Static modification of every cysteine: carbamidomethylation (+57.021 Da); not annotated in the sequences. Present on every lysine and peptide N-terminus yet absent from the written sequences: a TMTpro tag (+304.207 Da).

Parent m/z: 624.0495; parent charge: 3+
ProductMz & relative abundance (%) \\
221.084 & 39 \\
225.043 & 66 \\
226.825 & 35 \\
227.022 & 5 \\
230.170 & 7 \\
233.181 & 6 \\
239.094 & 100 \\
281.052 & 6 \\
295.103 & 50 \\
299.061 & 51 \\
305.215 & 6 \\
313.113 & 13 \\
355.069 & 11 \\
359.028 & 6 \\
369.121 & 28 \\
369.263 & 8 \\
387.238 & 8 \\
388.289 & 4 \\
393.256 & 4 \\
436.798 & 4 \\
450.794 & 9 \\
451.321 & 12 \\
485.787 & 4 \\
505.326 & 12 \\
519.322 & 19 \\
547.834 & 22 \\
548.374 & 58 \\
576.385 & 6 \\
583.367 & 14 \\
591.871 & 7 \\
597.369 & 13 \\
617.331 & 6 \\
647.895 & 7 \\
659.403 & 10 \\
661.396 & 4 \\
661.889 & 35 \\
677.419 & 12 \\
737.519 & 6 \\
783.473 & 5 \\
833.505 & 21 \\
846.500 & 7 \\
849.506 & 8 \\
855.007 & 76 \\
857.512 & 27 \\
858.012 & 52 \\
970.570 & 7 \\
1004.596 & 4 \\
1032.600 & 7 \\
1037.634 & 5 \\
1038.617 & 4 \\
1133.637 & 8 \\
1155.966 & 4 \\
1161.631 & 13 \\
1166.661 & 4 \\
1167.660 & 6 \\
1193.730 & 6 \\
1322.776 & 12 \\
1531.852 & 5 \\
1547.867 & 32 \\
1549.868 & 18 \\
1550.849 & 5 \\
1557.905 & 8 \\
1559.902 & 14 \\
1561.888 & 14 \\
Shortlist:
1. KYHGVEPK	99%
Molecular formula: C68[13C]21H143N15[15N]6O21 | Calculated monoisotopic mass: 1869.1294 Da | Bond coverage: 7 of 7 | Protein match: Aminopeptidase N (pepN, Q6MK88) | Residues: 664-671 | Precursor neutral mass: 1869.127 Da | Order not shown by the fragments: none
Ions assigned: 451.321 y1, 548.374 y2, 677.419 y3, 833.505 y5, 970.570 y6, 485.787 y6^2, 1133.637 y7, 737.519 b1, 369.263 b1^2, 450.794 b2^2, 1037.634 b3, 519.322 b3^2, 547.834 b4^2, 1193.730 b5, 597.369 b5^2, 1322.776 b6, 661.889 b6^2, 659.403 y3-H2O, 305.215 cleaved tag

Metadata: Source organism: Bdellovibrio bacteriovorus HD100. Recorded for this sample: strain: HD100 and K-12 MG1655; material: cell pellet; genotype: wild type; medium: Ca/HEPES buffer. The proteins underwent trypsin digestion. The measurements were made on Orbitrap Fusion Lumos.